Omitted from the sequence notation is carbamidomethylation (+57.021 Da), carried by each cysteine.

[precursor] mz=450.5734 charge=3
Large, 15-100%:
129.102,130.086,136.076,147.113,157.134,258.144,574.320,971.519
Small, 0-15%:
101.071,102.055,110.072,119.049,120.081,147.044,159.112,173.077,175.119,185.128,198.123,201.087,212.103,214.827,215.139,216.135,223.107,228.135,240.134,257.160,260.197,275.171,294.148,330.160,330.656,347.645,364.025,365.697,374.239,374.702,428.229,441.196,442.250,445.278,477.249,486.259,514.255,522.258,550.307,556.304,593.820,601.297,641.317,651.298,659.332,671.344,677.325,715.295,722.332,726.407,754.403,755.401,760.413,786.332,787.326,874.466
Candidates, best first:
1. YSKPNSVEAVQK, 99%
Modified residues: none
Elemental formula: C59H96N16O20
Error: -0.2 ppm
Share of listed intensity explained: 68%
Species: Nasonia vitripennis
Measured neutral mass: 1348.698 Da
Stretches of unproven order: none
Ion assignments: 101.071 Imm-Q | 102.055 Imm-E | 129.102 y1-H2O | 130.086 y1-NH3 | 136.076 Imm-Y | 147.113 y1 | 198.123 internal-SK-H2O | 201.087 internal-EA | 212.103 internal-PN | 216.135 internal-SK | 223.107 a2 | 228.135 internal-VQ | 257.160 y2-H2O | 258.144 y2-NH3 | 275.171 y2 | 330.160 b6-H2O^2 | 330.656 b6-NH3^2 | 374.239 y3 | 445.278 y4 | 477.249 y9-H2O^2 | 486.259 y9^2 | 550.307 y10^2 | 556.304 y5-H2O | 574.320 y5 | 593.820 y11^2 | 677.325 b6 | 760.413 y7 | 874.466 y8 | 971.519 y9

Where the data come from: The sample comes from Nasonia vitripennis. The digest was prepared with trypsin. Data were collected on Q Exactive HF.